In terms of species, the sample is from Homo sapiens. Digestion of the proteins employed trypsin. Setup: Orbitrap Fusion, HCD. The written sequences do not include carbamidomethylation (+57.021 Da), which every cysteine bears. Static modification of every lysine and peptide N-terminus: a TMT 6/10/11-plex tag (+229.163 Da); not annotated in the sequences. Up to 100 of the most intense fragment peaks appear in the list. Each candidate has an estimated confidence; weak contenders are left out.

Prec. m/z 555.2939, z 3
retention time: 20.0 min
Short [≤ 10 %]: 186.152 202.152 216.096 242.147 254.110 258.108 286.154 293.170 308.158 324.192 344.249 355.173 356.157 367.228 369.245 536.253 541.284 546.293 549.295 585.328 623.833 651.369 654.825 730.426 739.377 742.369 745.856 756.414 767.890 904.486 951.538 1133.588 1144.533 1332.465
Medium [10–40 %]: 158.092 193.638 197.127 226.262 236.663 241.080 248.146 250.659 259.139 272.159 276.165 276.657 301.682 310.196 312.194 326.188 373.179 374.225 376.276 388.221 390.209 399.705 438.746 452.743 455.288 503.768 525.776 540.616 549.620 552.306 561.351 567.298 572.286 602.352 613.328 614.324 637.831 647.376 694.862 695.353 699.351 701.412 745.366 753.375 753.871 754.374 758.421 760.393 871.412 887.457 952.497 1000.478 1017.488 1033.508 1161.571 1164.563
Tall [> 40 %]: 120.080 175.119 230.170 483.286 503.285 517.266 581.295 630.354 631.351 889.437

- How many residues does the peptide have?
  Length: 11 residues.

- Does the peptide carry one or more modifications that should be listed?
  No modifications to list.

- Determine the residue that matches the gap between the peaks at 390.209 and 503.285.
  For a gap of 113.076, the match is leucine or isoleucine (L/I), with residue mass 113.084.

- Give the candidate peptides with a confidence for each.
  RNFQEEQINTR
Confidence: 99%
Other contenders: none close

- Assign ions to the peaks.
  120.08 = imm F; 158.09 = y1-17; 175.12 = y1; 193.64 = b1^2+; 216.10 = int. NT; 230.17 = whole tag; 242.15 = b2-17^2+; 250.66 = b2^2+; 258.11 = int. QE; 259.14 = y2-17; 276.17 = y2; 324.19 = b3^2+; 373.18 = y3-17; 388.22 = b4^2+; 390.21 = y3; 452.74 = b5^2+; 483.29 = b2-17; 503.29 = y4; 517.27 = b6^2+; 549.30 = precursor-18^3+; 549.62 = precursor-17^3+; 572.29 = b7-18^2+; 581.30 = b7^2+; 613.33 = y5-18; 614.32 = y5-17; 630.35 = b3-17; 631.35 = y5; 637.83 = b8^2+; 647.38 = b3; 694.86 = b9^2+; 742.37 = y6-18; 745.37 = b10^2+; 758.42 = b4-17; 760.39 = y6; 871.41 = y7-18; 887.46 = b5-17; 889.44 = y7; 904.49 = b5; 1000.48 = y8-17; 1017.49 = y8; 1033.51 = b6; 1133.59 = a7; 1144.53 = b7-17; 1161.57 = b7; 1164.56 = y9

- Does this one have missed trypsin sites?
  Number missed: 1, directly after R1.

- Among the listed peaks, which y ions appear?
  y1, y2, y3, y4, y5, y6, y7, y8 and y9.